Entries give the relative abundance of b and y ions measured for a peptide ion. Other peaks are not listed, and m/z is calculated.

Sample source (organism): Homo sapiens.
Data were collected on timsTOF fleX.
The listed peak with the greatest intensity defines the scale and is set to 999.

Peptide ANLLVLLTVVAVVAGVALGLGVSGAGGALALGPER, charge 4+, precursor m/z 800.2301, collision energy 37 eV
299.171 382 b_3
378.224 388 y_7^2
401.214 794 y_3
412.255 782 b_4
458.236 577 y_4
511.324 999 b_5
534.793 605 y_12^2
571.320 525 y_5
624.408 86 b_6
642.357 811 y_6
656.354 645 y_15^2
712.896 879 y_16^2
737.492 702 b_7
741.407 537 y_17^2
755.441 697 y_7
797.949 559 y_18^2
826.478 457 y_8
833.468 599 y_19^2
838.540 131 b_8
883.002 257 y_20^2
883.500 405 y_9
911.513 468 y_21^2
937.608 137 b_9
940.521 365 y_10
947.031 382 y_22^2
996.565 280 y_23^2
1011.558 205 y_11
1036.677 57 b_10
1068.580 577 y_12
1107.714 285 b_11
1155.612 205 y_13
1180.687 57 y_27^2
1206.782 348 b_12
1254.680 68 y_14
1305.850 291 b_13
1311.702 377 y_15

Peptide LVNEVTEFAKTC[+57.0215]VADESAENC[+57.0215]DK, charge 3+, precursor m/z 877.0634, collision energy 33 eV
456.245 999 b_4
534.201 675 y_9^2
555.314 367 b_5
736.293 393 y_6
823.325 606 y_7
839.411 478 b_15^2
903.933 512 b_16^2
932.472 188 b_8
1067.395 794 y_9
1209.015 683 y_21^2
1242.039 470 b_22^2

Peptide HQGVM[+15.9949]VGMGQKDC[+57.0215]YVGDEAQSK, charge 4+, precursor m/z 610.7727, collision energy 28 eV
234.145 65 y_2
266.125 20 b_2
285.129 147 b_5^2
323.146 57 b_3
334.663 65 b_6^2
362.203 80 y_3
363.174 84 b_7^2
367.669 58 y_7^2
417.204 150 y_8^2
422.215 170 b_4
433.241 38 y_4
521.234 69 b_10^2
562.283 94 y_5
569.250 235 b_5
668.318 150 b_6
677.310 246 y_6
700.312 111 y_12^2
722.810 233 b_13^2
725.340 65 b_7
734.332 999 y_7
764.341 53 y_13^2
804.342 296 b_14^2
833.400 263 y_8
853.876 87 b_15^2
856.380 49 b_8
858.372 58 y_15^2
882.387 47 b_16^2
886.883 116 y_16^2
913.402 57 b_9
936.417 84 y_17^2
939.900 49 b_17^2
996.463 49 y_9
1004.422 62 b_18^2
1039.940 54 b_19^2
1041.460 20 b_10
1059.469 16 y_19^2

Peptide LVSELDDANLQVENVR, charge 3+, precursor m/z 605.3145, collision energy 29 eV
388.230 598 y_3
429.234 666 b_4
429.246 989 y_7^2
486.267 862 y_8^2
517.273 833 y_4
542.318 98 b_5
616.341 627 y_5
657.345 431 b_6
693.355 598 y_12^2
744.400 911 y_6
772.372 421 b_7
801.392 833 y_14^2
843.409 715 b_8
857.484 735 y_7
957.452 685 b_9
971.527 999 y_8
1070.536 793 b_10
1157.591 98 y_10

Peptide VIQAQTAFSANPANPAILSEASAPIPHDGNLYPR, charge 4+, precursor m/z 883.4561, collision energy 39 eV
213.160 237 b_2
272.172 288 y_2
341.218 332 b_3
412.255 360 b_4
534.765 281 y_9^2
540.314 253 b_5
639.833 540 y_11^2
641.362 493 b_6
675.352 180 y_12^2
712.399 357 b_7
718.868 259 y_13^2
719.383 278 y_6
754.386 294 y_14^2
818.908 130 y_15^2
834.410 164 y_7
859.467 322 b_8
862.424 939 y_16^2
918.966 468 y_17^2
946.499 177 b_9
971.469 259 y_8
975.508 297 y_18^2
1011.026 228 y_19^2
1017.536 196 b_10
1059.553 999 y_20^2
1068.522 540 y_9
1116.574 288 y_21^2
1131.579 272 b_11
1152.093 228 y_22^2
1181.606 149 y_10
1200.619 288 y_23^2
1257.640 73 y_24^2
1278.659 190 y_11
1293.159 174 y_25^2
1299.669 225 b_13
1336.675 76 y_26^2
1349.696 168 y_12
1413.712 180 b_14
1436.728 288 y_13
1507.765 133 y_14
1694.886 47 b_17

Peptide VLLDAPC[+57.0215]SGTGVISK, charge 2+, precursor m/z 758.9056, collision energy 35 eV
213.160 813 b_2
441.271 940 b_4
512.308 519 b_5
604.366 548 y_6
661.388 500 y_7
856.423 450 b_8
1005.503 989 y_10
1071.514 999 b_11
1076.541 235 y_11
1191.567 490 y_12
1304.651 450 y_13

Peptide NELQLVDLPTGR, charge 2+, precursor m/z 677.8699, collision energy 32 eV
244.093 38 b_2
357.177 258 b_3
430.241 376 y_4
485.235 183 b_4
543.325 372 y_5
598.320 641 b_5
658.352 486 y_6
697.388 190 b_6
757.420 427 y_7
812.415 269 b_7
870.504 999 y_8
925.499 127 b_8
998.563 458 y_9
1022.552 93 b_9
1111.647 148 y_10

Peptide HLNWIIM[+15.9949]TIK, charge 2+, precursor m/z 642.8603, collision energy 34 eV
551.273 129 b_4
621.364 999 y_5
664.357 118 b_5
734.448 774 y_6
777.441 741 b_6
1025.524 687 b_8
1034.570 795 y_8
1147.654 612 y_9

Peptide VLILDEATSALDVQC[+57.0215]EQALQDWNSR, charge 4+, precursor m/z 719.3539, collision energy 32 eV
376.194 311 y_3
439.328 500 b_4
554.355 217 b_5
559.273 507 y_9^2
562.273 688 y_4
677.300 651 y_5
683.397 333 b_6
703.810 572 y_11^2
754.435 463 b_7
767.839 420 y_12^2
805.359 601 y_6
817.373 326 y_13^2
855.482 203 b_8
918.443 977 y_7
931.429 347 y_15^2
989.480 297 y_8
1013.551 420 b_10
1117.538 680 y_9
1126.635 159 b_11
1241.662 347 b_12
1246.581 427 y_10
1406.612 999 y_11
1534.670 72 y_12